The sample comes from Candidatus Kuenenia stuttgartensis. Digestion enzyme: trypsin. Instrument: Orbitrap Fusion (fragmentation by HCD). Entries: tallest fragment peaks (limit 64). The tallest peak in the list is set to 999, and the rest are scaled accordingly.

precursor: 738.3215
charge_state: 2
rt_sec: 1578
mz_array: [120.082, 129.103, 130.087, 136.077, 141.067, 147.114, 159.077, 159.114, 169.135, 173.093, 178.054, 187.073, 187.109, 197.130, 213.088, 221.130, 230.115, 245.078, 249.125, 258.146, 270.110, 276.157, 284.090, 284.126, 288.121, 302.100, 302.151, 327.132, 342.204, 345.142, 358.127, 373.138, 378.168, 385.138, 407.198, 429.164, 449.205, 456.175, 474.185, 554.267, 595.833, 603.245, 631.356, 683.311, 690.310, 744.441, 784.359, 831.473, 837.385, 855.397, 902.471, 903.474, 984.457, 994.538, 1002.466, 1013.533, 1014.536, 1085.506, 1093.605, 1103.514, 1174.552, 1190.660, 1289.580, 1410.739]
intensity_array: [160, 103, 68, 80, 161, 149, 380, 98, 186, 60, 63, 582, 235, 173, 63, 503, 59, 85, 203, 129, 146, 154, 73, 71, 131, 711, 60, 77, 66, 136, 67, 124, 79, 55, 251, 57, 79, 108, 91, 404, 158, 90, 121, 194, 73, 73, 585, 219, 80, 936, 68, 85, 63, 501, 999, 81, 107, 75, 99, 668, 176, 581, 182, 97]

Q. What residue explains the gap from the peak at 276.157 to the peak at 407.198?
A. The separation is 131.041, consistent with methionine (M) at residue mass 131.040.

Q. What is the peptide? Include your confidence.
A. GEDATFATEFMEK
P(correct): 99%
Next best: nothing close

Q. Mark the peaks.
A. Imm-F = 120.082, y1-H2O = 129.103, y1-NH3 = 130.087, y1 = 147.114, a2 = 159.077, internal-AT = 173.093, b2 = 187.073, internal-TF-CO = 221.130, internal-ED = 245.078, internal-TF = 249.125, y2-H2O = 258.146, internal-DAT-H2O = 270.110, y2 = 276.157, b3-H2O = 284.090, internal-DAT = 288.121, b3 = 302.100, a4 = 345.142, b4 = 373.138, internal-TEF = 378.168, y3 = 407.198, internal-FATE = 449.205, b5-H2O = 456.175, b5 = 474.185, y4 = 554.267, b6-H2O = 603.245, y5 = 683.311, y6 = 784.359, y7-H2O = 837.385, y7 = 855.397, y8-H2O = 984.457, y8 = 1002.466, y9-H2O = 1085.506, y9 = 1103.514, y10 = 1174.552, y11 = 1289.580

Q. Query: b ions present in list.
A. b2, b3, b4 and b5.